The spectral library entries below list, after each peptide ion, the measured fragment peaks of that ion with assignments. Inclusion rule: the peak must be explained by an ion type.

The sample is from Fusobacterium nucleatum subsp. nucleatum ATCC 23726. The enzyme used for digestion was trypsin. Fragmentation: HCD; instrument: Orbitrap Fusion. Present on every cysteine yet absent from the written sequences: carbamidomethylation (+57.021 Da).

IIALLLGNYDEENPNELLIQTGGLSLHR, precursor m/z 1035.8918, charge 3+
157.134	6	int IA-CO
175.119	17	y1
185.129	17	int IA
199.181	40	a2
212.103	11	int NP
227.176	57	b2
298.213	100	b3
312.179	11	y2
340.260	11	int LLL
341.146	20	int ENP
383.303	22	a4
411.298	59	b4
454.231	10	int PNEL
496.387	9	a5
512.296	13	y4
524.382	23	b5
682.403	8	y6
739.424	29	y7
840.471	42	y8
950.521	8	y9-H2O
951.506	11	y9-NH3
968.530	67	y9
1081.613	52	y10
1194.698	37	y11
1307.782	20	y12
1436.824	10	y13
1647.922	36	y15
1761.966	8	y16
Reliability: 0.99